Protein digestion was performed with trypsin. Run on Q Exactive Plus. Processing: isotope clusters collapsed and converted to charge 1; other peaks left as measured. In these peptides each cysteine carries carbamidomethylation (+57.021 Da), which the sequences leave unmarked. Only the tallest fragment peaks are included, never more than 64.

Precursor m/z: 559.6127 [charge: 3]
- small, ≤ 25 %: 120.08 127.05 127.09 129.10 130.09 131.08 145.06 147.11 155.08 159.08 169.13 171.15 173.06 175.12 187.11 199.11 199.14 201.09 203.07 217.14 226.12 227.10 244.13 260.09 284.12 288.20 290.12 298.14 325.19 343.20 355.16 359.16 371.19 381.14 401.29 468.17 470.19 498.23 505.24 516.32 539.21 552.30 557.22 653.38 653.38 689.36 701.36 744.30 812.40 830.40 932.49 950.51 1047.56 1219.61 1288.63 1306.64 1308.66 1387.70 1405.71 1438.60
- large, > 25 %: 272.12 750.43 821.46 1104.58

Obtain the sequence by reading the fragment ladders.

With m/z 559.6127 and charge 3+, the precursor has a neutral mass of 1675.816 Da.

Here is the y series, read from the C-terminus and starting from water plus a proton (19.018):
y1 175.12: +156.10 = R
y2 288.20: +113.08 = L/I
y3 401.29: +113.09 = L/I
y4 516.32: +115.03 = D
y5 653.38: +137.06 = H
y6 750.43: +97.05 = P
y7 821.46: +71.03 = A
y8 950.51: +129.05 = E
y9 1047.56: +97.05 = P
y10 1104.58: +57.02 = G
y11 1219.61: +115.03 = D
y12 1306.64: +87.03 = S
y13 1405.71: +99.07 = V
From the final y ion to the full peptide (MH+): 271.11 = perhaps D + R (order unknown)

b-ion ladder, read starting at the N-terminus, from a single proton (1.007):
b2 173.06: +172.05 = perhaps D + G (order unknown)
b3 272.12: +99.06 = V
b4 371.19: +99.07 = V

These singly charged ions give only part of the sequence: [gap 172.05]VVSDGPEAPHDLLR. Mass does not tell L from I, so L stands for either.

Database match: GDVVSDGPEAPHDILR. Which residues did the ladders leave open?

172.05 Da is GD, whose residues add up to 172.048.
Whole peptide: calculated 1675.817 Da, measured 1675.816.

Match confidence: 0.99
Fragment assignments:
127.09,int(GP-CO)
145.06,a2+
155.08,int(GP)
171.15,int(VV-CO)
173.06,b2+
175.12,y1+
187.11,int(VS)
199.11,int(PE-CO)
199.14,int(VV)
201.09,int(EA)
203.07,int(SD)
227.10,int(PE)
244.13,a3+
260.09,int(SDG)
272.12,b3+
284.12,int(GPE)
288.20,y2+
298.14,int(PEA)
343.20,a4+
355.16,int(GPEA)
359.16,int(VSDG)
371.19,b4+
401.29,y3+
516.32,y4+
653.38,y5+
750.43,y6+
821.46,y7+
932.49,y8-H2O+
950.51,y8+
1047.56,y9+
1104.58,y10+
1219.61,y11+
1288.63,y12-H2O+
1306.64,y12+
1387.70,y13-H2O+
1405.71,y13+